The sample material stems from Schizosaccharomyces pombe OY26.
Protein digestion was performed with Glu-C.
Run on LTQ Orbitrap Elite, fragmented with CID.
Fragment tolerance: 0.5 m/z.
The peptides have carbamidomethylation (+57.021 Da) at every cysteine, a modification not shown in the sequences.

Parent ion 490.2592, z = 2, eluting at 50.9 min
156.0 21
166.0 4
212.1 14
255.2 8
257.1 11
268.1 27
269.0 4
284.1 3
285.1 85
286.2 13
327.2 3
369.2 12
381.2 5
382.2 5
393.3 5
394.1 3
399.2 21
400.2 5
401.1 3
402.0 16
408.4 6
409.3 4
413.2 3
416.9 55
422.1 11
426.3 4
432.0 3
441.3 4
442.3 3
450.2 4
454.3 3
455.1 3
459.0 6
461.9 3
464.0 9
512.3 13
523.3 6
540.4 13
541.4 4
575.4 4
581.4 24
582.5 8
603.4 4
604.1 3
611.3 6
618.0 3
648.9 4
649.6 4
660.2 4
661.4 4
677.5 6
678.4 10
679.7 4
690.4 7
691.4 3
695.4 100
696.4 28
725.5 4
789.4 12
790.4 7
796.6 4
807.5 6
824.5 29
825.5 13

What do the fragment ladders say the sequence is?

Precursor m/z = 490.2592, charge = 2+, neutral mass = 978.504 Da.

Reading from the C-terminal end, the y series starts at water plus a proton (19.018):
y1 156.0: +137.0 = H
y2 255.2: +99.2 = V
y3 369.2: +114.0 = N
y5 581.4: +212.2 = tentatively D + P, or L/I + V, order unknown
y6 695.4: +114.0 = N
Delta (MH+ - last y): 284.1 = tentatively F + H, or H + M(+15.99), or K/Q + R, order unknown

The b series is read from the N-terminus and starts from a proton (1.007):
b2 285.1: +284.1 = tentatively F + H, or H + M(+15.99), or K/Q + R, order unknown
b3 399.2: +114.1 = N
b4 512.3: +113.1 = L/I
b5 611.3: +99.0 = V
b6 725.5: +114.2 = N
b7 824.5: +99.0 = V
Delta (MH+ - H2O - last b): 137.0 = H

These steps get as far as [284.1 Da]NLVNVH, leaving the gaps open. Leu and Ile weigh the same, so both are written L.

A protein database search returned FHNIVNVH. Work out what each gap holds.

The gap of 284.1 is FH, calculated 284.127.
Calculated mass 978.504 Da; observed 978.504 Da.

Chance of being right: 99%
Interpreted peaks:
156.0,y1
255.2,y2
257.1,a2
268.1,b2-NH3
285.1,b2
369.2,y3
381.2,b3-H2O
399.2,b3
400.2,b3 M+1
416.9,y7 2+
512.3,b4
581.4,y5
582.5,y5 M+1
611.3,b5
677.5,y6-H2O
678.4,y6-NH3
695.4,y6
696.4,y6 M+1
725.5,b6
807.5,b7-NH3
824.5,b7
825.5,b7 M+1